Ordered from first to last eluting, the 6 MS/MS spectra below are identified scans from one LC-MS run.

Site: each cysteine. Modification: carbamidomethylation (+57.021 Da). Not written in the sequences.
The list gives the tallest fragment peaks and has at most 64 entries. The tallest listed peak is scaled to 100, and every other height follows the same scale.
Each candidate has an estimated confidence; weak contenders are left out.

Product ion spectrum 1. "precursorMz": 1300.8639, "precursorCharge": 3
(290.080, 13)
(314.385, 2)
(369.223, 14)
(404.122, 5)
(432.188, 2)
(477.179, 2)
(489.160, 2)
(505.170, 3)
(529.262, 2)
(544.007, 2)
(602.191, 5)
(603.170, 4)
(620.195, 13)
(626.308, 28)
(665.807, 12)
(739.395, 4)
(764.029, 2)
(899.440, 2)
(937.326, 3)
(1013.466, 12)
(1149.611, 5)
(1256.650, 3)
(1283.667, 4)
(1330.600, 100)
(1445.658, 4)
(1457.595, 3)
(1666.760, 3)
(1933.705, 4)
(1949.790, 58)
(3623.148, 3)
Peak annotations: 369.223 [y3]; 529.262 [y4]; 626.308 [y5]; 739.395 [y6]; 899.440 [y7]; 1013.466 [y8]; 1330.600 [y11]; 665.807 [y11++]; 1445.658 [y12]; 1949.790 [y16]; 290.080 [int. CE]; 404.122 [int. CEN]; 432.188 [int. PGYN]; 505.170 [int. CENT]
Peptide: CKEVPDACFNHNGEHRCENTDPGYNCLPCPPR
How sure: 0.90

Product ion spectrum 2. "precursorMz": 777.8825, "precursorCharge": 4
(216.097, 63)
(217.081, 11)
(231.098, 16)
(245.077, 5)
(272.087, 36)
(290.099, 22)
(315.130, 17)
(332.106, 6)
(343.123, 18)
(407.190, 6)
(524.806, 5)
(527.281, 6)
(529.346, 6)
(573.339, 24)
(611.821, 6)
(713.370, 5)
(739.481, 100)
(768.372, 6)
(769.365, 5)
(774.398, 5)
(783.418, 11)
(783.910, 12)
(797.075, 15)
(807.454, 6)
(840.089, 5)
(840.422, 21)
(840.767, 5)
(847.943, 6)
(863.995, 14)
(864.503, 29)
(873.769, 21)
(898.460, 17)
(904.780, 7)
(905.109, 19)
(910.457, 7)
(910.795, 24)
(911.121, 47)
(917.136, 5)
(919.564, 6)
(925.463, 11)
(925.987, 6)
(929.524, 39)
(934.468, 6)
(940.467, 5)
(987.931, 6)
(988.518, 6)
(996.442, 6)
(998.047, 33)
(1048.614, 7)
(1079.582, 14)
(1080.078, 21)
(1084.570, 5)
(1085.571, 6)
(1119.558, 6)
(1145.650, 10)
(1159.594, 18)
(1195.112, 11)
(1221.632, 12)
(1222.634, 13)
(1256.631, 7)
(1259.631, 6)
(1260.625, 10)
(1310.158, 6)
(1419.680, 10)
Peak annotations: 529.346 [y4]; 739.481 [y6]; 1048.614 [y9]; 524.806 [y9++]; 1145.650 [y10]; 573.339 [y10++]; 807.454 [y14++]; 863.995 [y15++]; 929.524 [y16++]; 998.047 [y17++]; 1079.582 [y18++]; 1159.594 [y19++]; 1195.112 [y20++]; 797.075 [y20+++]; 1259.631 [y21++]; 840.089 [y21+++]; 1310.158 [y22++]; 873.769 [y22+++]; 290.099 [b3]; 272.087 [b3-H2O]; 343.123 [b4-H2O]; 231.098 [int. TE]; 407.190 [int. PPPD]; 840.422 [y21+++ iso1]; 864.503 [y15++ iso1]; 1080.078 [y18++ iso1]
Peptide: SDSAQTEACYHMLSRPQPPPDPLLLQR selected as M+1
How sure: 0.90

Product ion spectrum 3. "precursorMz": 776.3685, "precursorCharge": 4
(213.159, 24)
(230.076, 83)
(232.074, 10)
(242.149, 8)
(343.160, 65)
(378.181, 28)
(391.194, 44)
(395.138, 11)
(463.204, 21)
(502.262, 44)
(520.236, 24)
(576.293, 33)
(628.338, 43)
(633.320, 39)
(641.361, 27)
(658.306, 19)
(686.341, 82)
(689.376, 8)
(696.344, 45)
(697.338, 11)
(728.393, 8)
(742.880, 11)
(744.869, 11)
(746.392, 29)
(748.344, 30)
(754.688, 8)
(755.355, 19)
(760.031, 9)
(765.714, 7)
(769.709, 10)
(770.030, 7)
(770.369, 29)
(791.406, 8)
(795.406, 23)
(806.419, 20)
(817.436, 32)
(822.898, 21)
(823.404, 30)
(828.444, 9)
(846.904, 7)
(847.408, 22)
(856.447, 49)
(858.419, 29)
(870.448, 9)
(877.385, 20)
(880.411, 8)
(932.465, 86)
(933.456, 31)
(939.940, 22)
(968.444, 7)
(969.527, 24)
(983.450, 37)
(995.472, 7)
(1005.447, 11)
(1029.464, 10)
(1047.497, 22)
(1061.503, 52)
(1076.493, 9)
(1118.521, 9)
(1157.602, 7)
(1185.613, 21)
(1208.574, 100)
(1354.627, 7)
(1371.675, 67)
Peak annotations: 502.262 [y4]; 696.344 [y6]; 795.406 [y7]; 932.465 [y8]; 1047.497 [y9]; 1371.675 [y12]; 686.341 [y12++]; 742.880 [y13++]; 822.898 [y14++]; 858.419 [y15++]; 939.940 [y16++]; 213.159 [b2]; 658.306 [b6]; 755.355 [b7]; 983.450 [b9]; 995.472 [y17-NH3++]; 343.160 [int. NLD]; 395.138 [int. YAC]; 823.404 [y14++ iso1]
Peptide: VLMCGPPPMIQYACLPNLDHVGHPTER
How sure: 0.90

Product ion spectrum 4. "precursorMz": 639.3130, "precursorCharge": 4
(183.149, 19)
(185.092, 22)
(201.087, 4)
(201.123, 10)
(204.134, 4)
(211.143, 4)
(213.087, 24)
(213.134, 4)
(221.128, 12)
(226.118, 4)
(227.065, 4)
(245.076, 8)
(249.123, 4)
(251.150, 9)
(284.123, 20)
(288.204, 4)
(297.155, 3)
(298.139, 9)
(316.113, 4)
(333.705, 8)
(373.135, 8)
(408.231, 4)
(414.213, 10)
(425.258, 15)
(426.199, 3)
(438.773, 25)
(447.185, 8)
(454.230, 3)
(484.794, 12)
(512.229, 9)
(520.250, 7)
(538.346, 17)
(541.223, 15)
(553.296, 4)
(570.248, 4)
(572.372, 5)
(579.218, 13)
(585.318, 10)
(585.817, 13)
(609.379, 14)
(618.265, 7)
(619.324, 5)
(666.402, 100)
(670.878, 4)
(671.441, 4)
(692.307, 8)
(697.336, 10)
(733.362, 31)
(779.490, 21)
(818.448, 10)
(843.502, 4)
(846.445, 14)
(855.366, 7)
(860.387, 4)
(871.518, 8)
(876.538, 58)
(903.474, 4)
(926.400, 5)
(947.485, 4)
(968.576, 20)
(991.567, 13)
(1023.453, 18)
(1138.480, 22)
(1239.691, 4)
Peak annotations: 288.204 [y2]; 425.258 [y3]; 213.134 [y3++]; 538.346 [y4]; 609.379 [y5]; 666.402 [y6]; 333.705 [y6++]; 779.490 [y7]; 876.538 [y8]; 438.773 [y8++]; 991.567 [y9]; 213.087 [b2]; 284.123 [b3]; 447.185 [b4]; 697.336 [b6]; 860.387 [b7]; 1023.453 [b8]; 512.229 [b8++]; 1138.480 [b9]; 618.265 [b10++]; 408.231 [y3-NH3]; 185.092 [a2]; 183.149 [int. PL-CO]; 201.087 [int. AE]; 211.143 [int. PL]; 226.118 [int. PAG]; 227.065 [int. ED-H2O]; 245.076 [int. ED]; 251.150 [int. LH]; 297.155 [int. PAGA]; 316.113 [int. AED]; 373.135 [int. GAED]; 414.213 [int. YLH]; 426.199 [int. PAGAE]; 541.223 [int. PAGAED]; 579.218 [int. HYYD]
Peptide: DPAYLHYYDPAGAEDPLGAIHLR
How sure: 0.99

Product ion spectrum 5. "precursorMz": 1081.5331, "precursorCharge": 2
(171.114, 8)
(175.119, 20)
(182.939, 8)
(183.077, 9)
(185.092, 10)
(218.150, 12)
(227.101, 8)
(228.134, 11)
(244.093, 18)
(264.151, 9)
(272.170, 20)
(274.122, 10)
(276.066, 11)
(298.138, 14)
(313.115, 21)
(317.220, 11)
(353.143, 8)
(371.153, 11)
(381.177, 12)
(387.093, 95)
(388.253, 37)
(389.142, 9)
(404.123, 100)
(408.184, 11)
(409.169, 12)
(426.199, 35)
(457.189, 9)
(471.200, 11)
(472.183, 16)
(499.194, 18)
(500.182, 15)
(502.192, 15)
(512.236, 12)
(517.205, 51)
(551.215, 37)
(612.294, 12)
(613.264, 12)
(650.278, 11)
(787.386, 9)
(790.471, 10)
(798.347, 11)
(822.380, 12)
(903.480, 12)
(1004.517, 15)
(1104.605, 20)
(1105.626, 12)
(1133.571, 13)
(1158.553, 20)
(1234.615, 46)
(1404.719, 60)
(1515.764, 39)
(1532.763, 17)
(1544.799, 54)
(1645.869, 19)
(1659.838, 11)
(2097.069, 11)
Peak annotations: 218.150 [y2]; 317.220 [y3]; 388.253 [y4]; 903.480 [y9]; 1004.517 [y10]; 1133.571 [y11]; 1234.615 [y12]; 1404.719 [y14]; 1532.763 [y15]; 1645.869 [y16]; 244.093 [b2]; 404.123 [b3]; 517.205 [b4]; 1158.553 [b10]; 1515.764 [y15-NH3]; 387.093 [b3-NH3]; 499.194 [b4-H2O]; 500.182 [b4-NH3]; 613.264 [b5-NH3]; 798.347 [b7-NH3]; 171.114 [int. GL]; 274.122 [int. CI]; 276.066 [int. DC]
Peptide: QDCIIQGLTETGTDLEAVAK
How sure: 0.99

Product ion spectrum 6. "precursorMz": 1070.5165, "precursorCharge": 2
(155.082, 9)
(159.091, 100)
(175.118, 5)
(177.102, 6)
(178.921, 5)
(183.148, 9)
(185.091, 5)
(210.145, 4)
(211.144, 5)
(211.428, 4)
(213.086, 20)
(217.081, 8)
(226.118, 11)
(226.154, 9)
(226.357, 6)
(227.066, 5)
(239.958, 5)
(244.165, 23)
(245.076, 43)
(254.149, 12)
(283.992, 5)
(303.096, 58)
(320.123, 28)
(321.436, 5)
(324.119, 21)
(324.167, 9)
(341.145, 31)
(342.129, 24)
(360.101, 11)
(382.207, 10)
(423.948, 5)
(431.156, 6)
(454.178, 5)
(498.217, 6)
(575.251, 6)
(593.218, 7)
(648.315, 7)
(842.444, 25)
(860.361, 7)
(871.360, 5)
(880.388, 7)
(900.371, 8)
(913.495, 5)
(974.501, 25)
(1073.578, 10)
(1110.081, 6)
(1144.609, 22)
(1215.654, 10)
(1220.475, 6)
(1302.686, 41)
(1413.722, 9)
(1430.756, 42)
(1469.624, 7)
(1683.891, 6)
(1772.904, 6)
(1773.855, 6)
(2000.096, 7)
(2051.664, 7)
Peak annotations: 175.118 [y1]; 648.315 [y5]; 974.501 [y8]; 1073.578 [y9]; 1144.609 [y10]; 1215.654 [y11]; 1302.686 [y12]; 1430.756 [y13]; 1683.891 [y16]; 842.444 [y16++]; 245.076 [b2]; 342.129 [b3]; 1413.722 [y13-NH3]; 227.066 [b2-H2O]; 324.119 [b3-H2O]; 593.218 [b6-H2O]; 217.081 [a2]; 254.149 [int. PGV]; 382.207 [int. PGVQ]
Peptide: EDPDPGVQSAAVNVICELAR
How sure: 0.99

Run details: Derived from Homo sapiens. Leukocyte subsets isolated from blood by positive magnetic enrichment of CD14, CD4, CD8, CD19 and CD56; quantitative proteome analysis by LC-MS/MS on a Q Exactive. Sample details: clinical group: rheumatoid arthritis; material: CD19+ B cells; treatment: tocilizumab; time: 4 months; method: LC-MS/MS Q Exactive. MS/MS fragmentation: HCD.